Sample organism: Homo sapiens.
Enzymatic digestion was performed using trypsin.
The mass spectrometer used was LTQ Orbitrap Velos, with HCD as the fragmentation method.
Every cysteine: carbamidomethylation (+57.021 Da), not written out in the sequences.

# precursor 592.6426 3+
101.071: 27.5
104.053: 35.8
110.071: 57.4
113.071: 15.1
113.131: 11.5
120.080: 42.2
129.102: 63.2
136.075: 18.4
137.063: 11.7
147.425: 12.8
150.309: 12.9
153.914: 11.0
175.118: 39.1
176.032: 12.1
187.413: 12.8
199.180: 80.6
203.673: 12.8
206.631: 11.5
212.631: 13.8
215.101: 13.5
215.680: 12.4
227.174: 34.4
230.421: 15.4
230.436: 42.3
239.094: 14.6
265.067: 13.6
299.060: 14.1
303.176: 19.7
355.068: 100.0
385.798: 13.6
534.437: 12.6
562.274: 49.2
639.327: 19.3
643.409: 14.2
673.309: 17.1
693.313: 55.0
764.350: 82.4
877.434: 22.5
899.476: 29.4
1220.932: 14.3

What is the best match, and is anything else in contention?
LLTEKDAQIAMMQQR [99%]

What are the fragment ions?
| m/z | ion |
|---|---|
| 101.071 | immonium Q |
| 104.053 | immonium M |
| 175.118 | y(1)+ |
| 199.180 | a(2)+ |
| 227.174 | b(2)+ |
| 303.176 | y(2)+ |
| 562.274 | y(4)+ |
| 693.313 | y(5)+ |
| 764.350 | y(6)+ |
| 877.434 | y(7)+ |
| 899.476 | b(8)+ |